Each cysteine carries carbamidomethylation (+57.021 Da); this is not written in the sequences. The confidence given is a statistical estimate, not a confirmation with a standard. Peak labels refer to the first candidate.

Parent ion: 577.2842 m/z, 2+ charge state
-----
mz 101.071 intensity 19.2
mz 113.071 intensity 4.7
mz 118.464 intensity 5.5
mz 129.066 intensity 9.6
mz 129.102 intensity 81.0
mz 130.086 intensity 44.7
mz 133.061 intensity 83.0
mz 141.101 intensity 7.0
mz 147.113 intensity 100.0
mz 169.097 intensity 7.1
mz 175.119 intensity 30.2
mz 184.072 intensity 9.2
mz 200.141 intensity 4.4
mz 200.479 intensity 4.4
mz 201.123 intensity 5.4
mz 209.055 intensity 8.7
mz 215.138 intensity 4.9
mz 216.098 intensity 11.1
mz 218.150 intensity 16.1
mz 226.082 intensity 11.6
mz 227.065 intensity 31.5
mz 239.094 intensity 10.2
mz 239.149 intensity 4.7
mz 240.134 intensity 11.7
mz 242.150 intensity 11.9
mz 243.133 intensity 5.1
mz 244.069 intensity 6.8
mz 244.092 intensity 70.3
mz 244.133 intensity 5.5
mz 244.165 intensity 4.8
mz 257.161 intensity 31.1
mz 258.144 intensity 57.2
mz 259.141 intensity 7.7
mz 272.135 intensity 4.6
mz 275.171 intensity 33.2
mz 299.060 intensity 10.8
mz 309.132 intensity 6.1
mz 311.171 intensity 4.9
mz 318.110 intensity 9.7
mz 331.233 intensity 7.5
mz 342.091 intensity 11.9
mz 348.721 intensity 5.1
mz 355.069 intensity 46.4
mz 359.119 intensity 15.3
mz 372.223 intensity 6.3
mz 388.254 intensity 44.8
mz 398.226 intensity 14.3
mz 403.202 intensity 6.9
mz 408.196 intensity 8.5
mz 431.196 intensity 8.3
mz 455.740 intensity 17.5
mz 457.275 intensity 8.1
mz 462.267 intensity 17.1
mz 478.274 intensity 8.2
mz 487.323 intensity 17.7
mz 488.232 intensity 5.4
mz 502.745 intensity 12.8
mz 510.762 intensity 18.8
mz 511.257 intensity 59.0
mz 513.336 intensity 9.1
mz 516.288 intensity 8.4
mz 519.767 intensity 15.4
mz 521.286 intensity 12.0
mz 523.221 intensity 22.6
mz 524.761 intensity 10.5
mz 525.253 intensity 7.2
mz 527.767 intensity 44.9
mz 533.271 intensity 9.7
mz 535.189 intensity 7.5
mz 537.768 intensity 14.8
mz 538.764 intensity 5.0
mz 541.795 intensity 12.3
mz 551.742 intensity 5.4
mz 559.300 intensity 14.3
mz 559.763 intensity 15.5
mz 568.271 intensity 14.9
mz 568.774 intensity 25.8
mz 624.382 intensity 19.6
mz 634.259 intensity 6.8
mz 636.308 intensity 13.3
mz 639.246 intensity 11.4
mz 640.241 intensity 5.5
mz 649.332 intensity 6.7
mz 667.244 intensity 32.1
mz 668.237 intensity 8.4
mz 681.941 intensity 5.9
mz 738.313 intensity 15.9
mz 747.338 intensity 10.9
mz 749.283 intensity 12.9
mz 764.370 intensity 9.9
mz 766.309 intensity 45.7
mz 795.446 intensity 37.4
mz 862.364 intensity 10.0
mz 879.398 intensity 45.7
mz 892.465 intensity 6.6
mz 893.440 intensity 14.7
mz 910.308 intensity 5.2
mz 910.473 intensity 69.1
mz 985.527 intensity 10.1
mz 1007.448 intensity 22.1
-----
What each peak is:
* 147.113 = y1
* 129.102 = y1-H2O
* 244.092 = b2
* 910.473 = y8
* 511.257 = y9-NH3^2+
* 258.144 = y2-NH3
* 766.309 = b7
* 879.398 = b8
* 388.254 = y3
* 130.086 = y1-NH3
* 795.446 = y7
* 275.171 = y2
* 667.244 = b6
* 227.065 = b2-NH3
* 257.161 = y2-H2O
* 568.774 = prec-NH3^2+
* 1007.448 = b9
* 624.382 = y5
* 101.071 = Q immonium
* 487.323 = y4
* 455.740 = y8^2+
* 738.313 = a7
* 519.767 = y9^2+
* 359.119 = b3
* 893.440 = y8-NH3
* 398.226 = y7^2+
* 749.283 = b7-NH3
* 242.150 = internal-IQ
* 342.091 = b3-NH3
* 226.082 = b2-H2O
* 639.246 = a6
* 216.098 = a2
* 862.364 = b8-NH3
* 408.196 = internal-GNHV
* 431.196 = b8-H2O^2+
* 478.274 = internal-HVIQ
* 309.132 = internal-GNH
Peptide call: DQN[Deamidated]GNHVIQK (99%)
Elemental formula: C47H76N16O18
Bond coverage: 8 of 9
Neutral mass: 1152.554 Da
Order taken from the database: G4-N5

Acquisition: The sample was sourced from Marchantia polymorpha. Sample conditions: run type: fraction series; material: thallus with rhizoids; pooled conditions: Tak-1, Tak-2, Mpfer-1, Mpmri-1; extract: strong cation exchange fractionation; fraction: SCX fraction 5. Digestion: trypsin. Instrument: Q Exactive Plus (fragmentation by HCD).